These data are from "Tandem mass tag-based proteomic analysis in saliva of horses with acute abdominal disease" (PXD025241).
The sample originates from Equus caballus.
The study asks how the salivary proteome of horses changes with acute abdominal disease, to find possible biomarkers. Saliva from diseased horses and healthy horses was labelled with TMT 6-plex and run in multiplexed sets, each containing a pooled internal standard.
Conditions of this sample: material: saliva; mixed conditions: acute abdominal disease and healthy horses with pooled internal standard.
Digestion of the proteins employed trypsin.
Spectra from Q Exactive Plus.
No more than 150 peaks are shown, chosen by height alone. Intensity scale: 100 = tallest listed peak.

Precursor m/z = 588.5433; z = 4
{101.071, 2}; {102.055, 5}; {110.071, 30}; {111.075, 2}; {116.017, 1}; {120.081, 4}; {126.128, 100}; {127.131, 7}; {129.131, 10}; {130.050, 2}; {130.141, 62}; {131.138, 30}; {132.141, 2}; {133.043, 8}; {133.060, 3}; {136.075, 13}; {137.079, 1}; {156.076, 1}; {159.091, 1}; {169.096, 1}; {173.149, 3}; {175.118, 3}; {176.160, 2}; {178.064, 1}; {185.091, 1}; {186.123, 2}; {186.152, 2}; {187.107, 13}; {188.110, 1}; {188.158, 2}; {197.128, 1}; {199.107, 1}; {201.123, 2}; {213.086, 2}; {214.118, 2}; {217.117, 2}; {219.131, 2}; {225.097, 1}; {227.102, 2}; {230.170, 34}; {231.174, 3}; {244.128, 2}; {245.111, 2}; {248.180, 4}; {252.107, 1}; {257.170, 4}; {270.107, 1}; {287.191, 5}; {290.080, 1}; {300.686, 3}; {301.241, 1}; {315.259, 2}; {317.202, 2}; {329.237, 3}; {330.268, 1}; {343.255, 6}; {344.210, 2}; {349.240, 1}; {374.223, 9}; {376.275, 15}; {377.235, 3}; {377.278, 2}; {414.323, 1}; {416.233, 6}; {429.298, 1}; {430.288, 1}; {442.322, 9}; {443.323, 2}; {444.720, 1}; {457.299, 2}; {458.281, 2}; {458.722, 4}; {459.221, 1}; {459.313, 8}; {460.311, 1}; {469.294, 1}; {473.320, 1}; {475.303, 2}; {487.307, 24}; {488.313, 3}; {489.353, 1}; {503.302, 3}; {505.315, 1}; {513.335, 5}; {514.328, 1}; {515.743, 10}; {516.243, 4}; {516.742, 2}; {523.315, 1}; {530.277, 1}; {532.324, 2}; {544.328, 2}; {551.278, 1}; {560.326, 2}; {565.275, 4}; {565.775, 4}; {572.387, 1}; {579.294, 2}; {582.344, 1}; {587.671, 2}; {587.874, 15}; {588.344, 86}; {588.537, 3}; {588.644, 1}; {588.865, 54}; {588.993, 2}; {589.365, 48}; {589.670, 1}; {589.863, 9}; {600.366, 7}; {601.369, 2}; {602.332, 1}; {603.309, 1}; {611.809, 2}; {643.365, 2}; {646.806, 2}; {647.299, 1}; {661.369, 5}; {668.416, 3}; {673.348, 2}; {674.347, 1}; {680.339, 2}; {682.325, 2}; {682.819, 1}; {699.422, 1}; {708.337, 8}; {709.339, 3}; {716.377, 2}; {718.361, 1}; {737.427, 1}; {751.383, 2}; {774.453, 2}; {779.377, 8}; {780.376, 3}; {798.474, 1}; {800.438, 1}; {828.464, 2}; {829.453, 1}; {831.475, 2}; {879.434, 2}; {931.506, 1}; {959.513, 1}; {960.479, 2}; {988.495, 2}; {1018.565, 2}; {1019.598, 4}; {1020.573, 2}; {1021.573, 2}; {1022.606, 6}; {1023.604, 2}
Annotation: y1 +K[TMT6plex] (376.275) | y2 +H (513.335) | y2++ (257.170) | y3 +S (600.366) | y3++ (300.686) | y5 +EV (828.464) | y6 +C[Carbamidomethyl] (988.495) | y7++ +A (530.277) | y8++ +Y (611.809) | y10++ +NV (718.361) | b2 +[TMT6plex]-AD (416.233) | b3 +Y (579.294) | b4 +E (708.337) | b5 +A (779.377) | b6++ +H (458.722) | b7++ +N (515.743) | b8++ +V (565.275) | b9++ +Y (646.806) | b10++ +A (682.325) | a4 (680.339) | a5 (751.383) | precursor++++ (588.537) | immonium E (102.055) | immonium H (110.071) | immonium C(cam) (133.043) | immonium Y (136.075) | cleaved tag (230.170) | reporter ion (126.128) | reporter ion (127.131) | reporter ion (129.131) | reporter ion (130.141) | reporter ion (131.138) | immonium H iso1 (111.075) | reporter ion iso1 (132.141) | immonium Y iso1 (137.079) | cleaved tag iso1 (231.174) | y1 iso1 (377.278) | b6++ iso1 (459.221) | b7++ iso1 (516.243) | b7++ iso2 (516.742) | b8++ iso1 (565.775) | y3 iso1 (601.369) | b4 iso1 (709.339) | b5 iso1 (780.376)
Best hit: [TMT6plex]-ADYEAHNVYAC[Carbamidomethyl]EVSHK[TMT6plex]
Reliability: 99%
Mods: a TMT 6/10/11-plex tag on the N-terminus, carbamidomethylation on C11 and a TMT 6/10/11-plex tag on K16 | Monoisotopic mass: 2350.1418 Da | Error: +1.0 ppm | Explained intensity: 48% | Bonds covered: 13 of 15 | Neutral mass: 2350.144 Da